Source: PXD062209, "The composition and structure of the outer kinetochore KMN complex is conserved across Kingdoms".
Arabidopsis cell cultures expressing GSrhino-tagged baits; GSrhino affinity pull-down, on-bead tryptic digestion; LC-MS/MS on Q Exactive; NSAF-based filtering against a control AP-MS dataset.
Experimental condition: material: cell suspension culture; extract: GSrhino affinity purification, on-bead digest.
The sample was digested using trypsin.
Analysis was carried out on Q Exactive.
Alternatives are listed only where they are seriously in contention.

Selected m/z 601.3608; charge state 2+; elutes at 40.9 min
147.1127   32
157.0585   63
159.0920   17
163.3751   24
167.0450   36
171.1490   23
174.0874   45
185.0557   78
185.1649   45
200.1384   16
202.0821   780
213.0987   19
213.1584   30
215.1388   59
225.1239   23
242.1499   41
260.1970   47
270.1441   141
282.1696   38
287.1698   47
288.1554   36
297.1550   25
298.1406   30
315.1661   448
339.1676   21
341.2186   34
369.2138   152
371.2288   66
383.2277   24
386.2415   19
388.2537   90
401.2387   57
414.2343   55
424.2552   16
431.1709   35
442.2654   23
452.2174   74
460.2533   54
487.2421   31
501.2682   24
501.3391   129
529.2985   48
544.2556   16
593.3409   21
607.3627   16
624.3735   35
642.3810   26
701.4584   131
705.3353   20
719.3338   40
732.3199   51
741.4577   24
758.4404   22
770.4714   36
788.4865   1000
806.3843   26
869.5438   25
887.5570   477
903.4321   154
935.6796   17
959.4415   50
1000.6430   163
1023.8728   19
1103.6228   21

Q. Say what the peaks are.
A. 147.11 y1, 174.09 a2, 185.06 b2-NH3, 185.16 LV-CO internal, 202.08 b2, 213.16 LV internal, 242.15 IQ internal, 260.20 y2, 270.14 VST-H2O internal, 287.17 a3, 288.16 VST internal, 297.16 b3-H2O, 298.14 b3-NH3, 315.17 b3, 341.22 VIQ internal, 371.23 y3-NH3, 386.24 a4, 388.25 y3, 401.24 LVST internal, 414.23 b4, 442.27 TVIQ internal, 501.27 b5, 501.34 y4, 701.46 y6, 770.47 y7-H2O, 788.49 y7, 869.54 y8-H2O, 887.56 y8, 1000.64 y9

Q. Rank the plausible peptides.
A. SNLVSTVIQLK
Reliability: secure, 99%

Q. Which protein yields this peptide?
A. Probable pre-mRNA-splicing factor ATP-dependent RNA helicase DEAH9 (At4g18465, F4JRJ6), residues 425 to 435.